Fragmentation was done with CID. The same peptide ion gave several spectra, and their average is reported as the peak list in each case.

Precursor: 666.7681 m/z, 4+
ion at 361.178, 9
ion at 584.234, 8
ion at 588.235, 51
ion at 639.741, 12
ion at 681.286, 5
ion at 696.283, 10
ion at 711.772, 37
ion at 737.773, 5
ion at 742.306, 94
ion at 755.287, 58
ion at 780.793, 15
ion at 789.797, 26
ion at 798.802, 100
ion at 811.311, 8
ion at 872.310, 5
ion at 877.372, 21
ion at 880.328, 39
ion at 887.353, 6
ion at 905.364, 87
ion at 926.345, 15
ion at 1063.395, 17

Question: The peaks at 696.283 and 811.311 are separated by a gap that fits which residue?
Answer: The distance between the peaks is 115.028, which fits the residue mass of aspartate (D), 115.027.

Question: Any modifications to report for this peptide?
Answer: No, there is none to report.

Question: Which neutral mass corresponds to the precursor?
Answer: 2663.043 Da, obtained as 4 × (m/z − 1.00728).

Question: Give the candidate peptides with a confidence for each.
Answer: SHTFDPGYYSSSGSQHDDGYDADR (confidence 99%)

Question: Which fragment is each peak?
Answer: 361.178 y3, 696.283 y6, 811.311 y7, 926.345 y8, 1063.395 y9, 639.741 y11++, 711.772 y13++, 755.287 y14++, 798.802 y15++, 880.328 y16++, 588.235 b5, 742.306 b7, 905.364 b8, 789.797 y15-H2O++, 887.353 b8-H2O, 877.372 a8